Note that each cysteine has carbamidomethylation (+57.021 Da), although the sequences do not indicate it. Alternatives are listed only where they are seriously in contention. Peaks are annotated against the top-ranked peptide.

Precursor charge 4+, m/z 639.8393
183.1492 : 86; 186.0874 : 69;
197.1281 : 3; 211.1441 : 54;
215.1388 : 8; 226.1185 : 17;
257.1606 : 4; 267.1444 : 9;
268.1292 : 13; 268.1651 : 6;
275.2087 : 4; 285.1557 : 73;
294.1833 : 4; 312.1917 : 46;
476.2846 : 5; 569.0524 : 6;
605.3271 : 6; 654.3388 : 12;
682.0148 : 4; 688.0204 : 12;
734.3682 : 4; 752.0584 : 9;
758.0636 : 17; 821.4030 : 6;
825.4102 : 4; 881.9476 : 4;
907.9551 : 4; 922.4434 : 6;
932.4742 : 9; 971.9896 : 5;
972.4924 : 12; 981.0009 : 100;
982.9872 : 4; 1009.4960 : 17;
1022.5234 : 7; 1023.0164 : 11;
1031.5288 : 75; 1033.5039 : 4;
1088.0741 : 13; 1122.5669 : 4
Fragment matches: y2 +KK at 275.21 | y4 +NS at 476.28 | y5 +E at 605.33 | y6 +E at 734.37 | y7 +S at 821.40 | y8 +T at 922.44 | y9 +S at 1009.50 | y10 +L at 1122.57 | y14++ at 825.41 | y15++ +L at 881.95 | y16++ +T at 932.47 | y17++ +P at 981.00 | y17+++ at 654.34 | y18++ +T at 1031.53 | y18+++ at 688.02 | y19++ +I at 1088.07 | y20+++ +P at 758.06 | b2 +NA at 186.09 | b3 +V at 285.16 | y17-H2O++ at 971.99 | y17-NH3++ at 972.49 | y18-H2O++ at 1022.52 | y18-NH3++ at 1023.02 | b3-H2O at 267.14 | b3-NH3 at 268.13 | a3 at 257.16 | internal PI-CO at 183.15 | internal VP at 197.13 | internal PI at 211.14 | internal IT at 215.14 | internal AVP at 268.17 | internal PIT-H2O at 294.18 | internal PIT at 312.19
Call: NAVPITPTLNREQLSTSEENSKK (almost certain)
Mass error: +3.5 ppm; From protein: Alpha-S2-casein (CSN1S2, P02663); Species: Bos taurus

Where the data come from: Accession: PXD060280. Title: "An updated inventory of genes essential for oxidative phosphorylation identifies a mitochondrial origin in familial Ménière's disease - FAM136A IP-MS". The sample material stems from Homo sapiens. Protease used: trypsin. Instrument: Orbitrap Exploris 480 (fragmentation by HCD).